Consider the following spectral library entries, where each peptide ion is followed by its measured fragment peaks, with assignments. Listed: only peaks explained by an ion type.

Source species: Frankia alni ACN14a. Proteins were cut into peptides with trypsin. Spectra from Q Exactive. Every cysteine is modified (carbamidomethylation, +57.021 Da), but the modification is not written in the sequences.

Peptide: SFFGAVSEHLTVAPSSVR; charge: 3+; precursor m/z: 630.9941
173.129(5) (internal TV-CO)
175.119(16) (y1)
201.123(5) (internal TV)
205.098(8) (internal FG)
207.113(100) (a2)
235.108(22) (b2)
251.150(4) (internal HL)
267.110(4) (internal EH)
273.156(4) (y5²⁺)
276.135(9) (internal FGA)
354.141(5) (internal SEH)
528.278(3) (y5-NH3)
533.804(8) (y10²⁺)
545.305(24) (y5)
616.342(22) (y6)
641.843(4) (y12²⁺)
691.379(5) (y13²⁺)
715.414(14) (y7)
726.892(4) (y14²⁺)
755.407(18) (y15²⁺)
816.458(35) (y8)
828.940(21) (y16²⁺)
929.543(23) (y9)
1066.602(11) (y10)
1282.676(7) (y12)
Confidence: 0.99

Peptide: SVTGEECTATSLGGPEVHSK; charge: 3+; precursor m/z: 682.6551
141.065(2) (internal TG-H2O)
159.078(9) (internal TG)
159.113(100) (a2)
173.092(2) (internal TA)
187.071(7) (internal GE)
187.108(35) (b2)
225.098(3) (internal HS)
234.145(8) (y2)
270.109(2) (internal TGE-H2O)
288.118(7) (internal TGE)
288.155(6) (b3)
316.112(3) (internal GEE)
348.686(3) (y6²⁺)
353.192(6) (y3-H2O)
371.203(18) (y3)
377.195(3) (y7²⁺)
405.709(2) (y8²⁺)
417.158(8) (internal TGEE)
462.248(2) (y9²⁺)
470.271(8) (y4)
696.369(15) (y6)
722.350(2) (y14²⁺)
753.390(17) (y7)
786.870(2) (y15²⁺)
792.399(3) (y8-H2O)
810.411(55) (y8)
921.419(2) (y18-H2O²⁺)
923.491(11) (y9)
930.430(6) (y18²⁺)
1010.525(22) (y10)
1111.574(19) (y11)
1182.607(11) (y12)
1283.656(10) (y13)
Confidence: 0.99

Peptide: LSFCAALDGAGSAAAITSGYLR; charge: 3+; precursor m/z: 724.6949
173.129(12) (a2)
175.119(50) (y1)
201.124(19) (b2)
508.290(31) (y4)
595.320(49) (y5)
632.284(11) (b6-H2O)
650.297(18) (b6)
696.368(100) (y6)
763.379(11) (b7)
809.452(67) (y7)
880.490(61) (y8)
935.430(16) (b9)
951.529(46) (y9)
1022.569(17) (y10)
1132.505(12) (b12-H2O)
1166.627(15) (y12)
Confidence: 0.99

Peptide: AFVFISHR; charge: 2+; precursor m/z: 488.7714
72.082(58) (imm. V)
86.097(58) (imm. L/I)
110.072(11) (imm. H)
112.087(4) (imm. R-NH3)
120.081(68) (imm. F)
158.092(5) (y1-NH3)
175.119(50) (y1)
191.118(92) (a2)
201.124(3) (internal IS)
219.113(100) (b2)
219.149(24) (internal FV-CO)
225.098(3) (internal SH)
247.144(12) (internal FV)
295.151(3) (y2-NH3)
312.178(6) (y2)
318.181(20) (b3)
330.186(10) (y5²⁺)
379.719(6) (y6²⁺)
382.183(4) (y3-NH3)
399.210(34) (y3)
512.295(47) (y4)
642.341(5) (y5-NH3)
659.362(83) (y5)
741.404(4) (y6-NH3)
758.431(43) (y6)
Confidence: 0.99